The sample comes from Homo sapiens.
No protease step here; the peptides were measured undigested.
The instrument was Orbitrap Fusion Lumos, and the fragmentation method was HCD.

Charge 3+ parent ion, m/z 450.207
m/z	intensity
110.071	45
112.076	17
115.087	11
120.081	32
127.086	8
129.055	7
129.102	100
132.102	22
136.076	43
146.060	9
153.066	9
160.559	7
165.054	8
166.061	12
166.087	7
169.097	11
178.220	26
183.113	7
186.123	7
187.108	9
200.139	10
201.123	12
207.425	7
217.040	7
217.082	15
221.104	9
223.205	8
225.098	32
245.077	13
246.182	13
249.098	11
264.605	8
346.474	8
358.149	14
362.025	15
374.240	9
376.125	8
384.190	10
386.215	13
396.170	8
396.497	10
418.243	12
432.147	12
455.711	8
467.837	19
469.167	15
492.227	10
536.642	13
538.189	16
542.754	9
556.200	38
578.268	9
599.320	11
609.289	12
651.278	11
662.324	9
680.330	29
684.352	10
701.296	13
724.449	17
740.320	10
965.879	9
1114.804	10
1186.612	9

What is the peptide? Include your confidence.
SHDESIAKDM[+15.9949]SL (99%)

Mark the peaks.
mz,ion
110.071,imm H
556.200,b5
225.098,b2
680.330,y6
132.102,y1
538.189,b5-H2O
469.167,b4
609.289,y5
201.123,y2-H2O
651.278,b6-H2O
492.227,b9²⁺
740.320,b7
662.324,y6-H2O

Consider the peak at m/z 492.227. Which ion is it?
Ion: b9²⁺. m/z: 492.227. Corresponds to the first 9 residues (SHDESIAKD), charge 2+.

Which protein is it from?
Histone acetyltransferase KAT7 (KAT7, O95251), residues 148 to 159.